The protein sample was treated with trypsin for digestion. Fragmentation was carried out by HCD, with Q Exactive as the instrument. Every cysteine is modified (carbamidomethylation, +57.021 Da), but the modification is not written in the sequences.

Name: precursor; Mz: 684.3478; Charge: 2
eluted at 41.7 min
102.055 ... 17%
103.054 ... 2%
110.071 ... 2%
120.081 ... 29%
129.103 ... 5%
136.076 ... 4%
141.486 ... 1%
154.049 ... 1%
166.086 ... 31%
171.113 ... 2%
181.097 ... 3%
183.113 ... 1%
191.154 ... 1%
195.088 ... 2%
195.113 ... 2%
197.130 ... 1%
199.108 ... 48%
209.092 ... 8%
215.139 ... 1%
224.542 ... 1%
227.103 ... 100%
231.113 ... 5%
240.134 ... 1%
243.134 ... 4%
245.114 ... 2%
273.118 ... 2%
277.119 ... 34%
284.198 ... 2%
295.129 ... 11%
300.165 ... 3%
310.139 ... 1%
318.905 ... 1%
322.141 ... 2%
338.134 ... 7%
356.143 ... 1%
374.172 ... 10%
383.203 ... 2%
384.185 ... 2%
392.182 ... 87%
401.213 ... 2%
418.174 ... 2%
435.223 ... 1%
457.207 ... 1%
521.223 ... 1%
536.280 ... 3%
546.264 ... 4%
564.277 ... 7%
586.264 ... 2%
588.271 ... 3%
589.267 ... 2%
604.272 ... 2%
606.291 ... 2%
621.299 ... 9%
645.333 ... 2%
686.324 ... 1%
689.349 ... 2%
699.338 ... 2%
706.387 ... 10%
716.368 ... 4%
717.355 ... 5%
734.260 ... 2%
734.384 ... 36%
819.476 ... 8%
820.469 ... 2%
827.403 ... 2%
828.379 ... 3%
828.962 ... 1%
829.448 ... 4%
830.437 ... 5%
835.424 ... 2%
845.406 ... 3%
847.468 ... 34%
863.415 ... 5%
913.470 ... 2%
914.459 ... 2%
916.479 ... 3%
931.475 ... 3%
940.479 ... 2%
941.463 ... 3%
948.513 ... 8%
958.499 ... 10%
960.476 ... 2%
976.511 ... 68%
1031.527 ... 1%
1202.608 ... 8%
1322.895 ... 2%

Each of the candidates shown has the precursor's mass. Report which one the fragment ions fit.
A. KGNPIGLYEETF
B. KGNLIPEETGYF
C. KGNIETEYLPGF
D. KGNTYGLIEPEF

Choice D, KGNTYGLIEPEF. Series b and y, matched ions: 3 for A, 3 for B, 3 for C and 12 for D.

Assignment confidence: 99%
Explained peaks: y1 = 166.086, y2 = 295.129, y3 = 392.182, y4 = 521.223, b3 = 300.165, b4 = 401.213, b5 = 564.277, b6 = 621.299, b7 = 734.384, b8 = 847.468, b9 = 976.511, b11 = 1202.608, y2-H2O = 277.119, y3-H2O = 374.172, b4-H2O = 383.203, b4-NH3 = 384.185, b5-H2O = 546.264, b6-NH3 = 604.272, b7-H2O = 716.368, b7-NH3 = 717.355, b8-NH3 = 830.437, b9-H2O = 958.499, a5 = 536.280, a7 = 706.387, a8 = 819.476, a9 = 948.513, internal-GL = 171.113, internal-EP-CO = 199.108, internal-EP-H2O = 209.092, internal-IE-CO = 215.139, internal-EP = 227.103, internal-IE = 243.134, internal-GNT = 273.118, internal-GLI = 284.198, internal-TYG = 322.141, internal-EPE-H2O = 338.134, internal-EPE = 356.143, internal-TYGL = 435.223, imm. E = 102.055, imm. F = 120.081, imm. Y = 136.076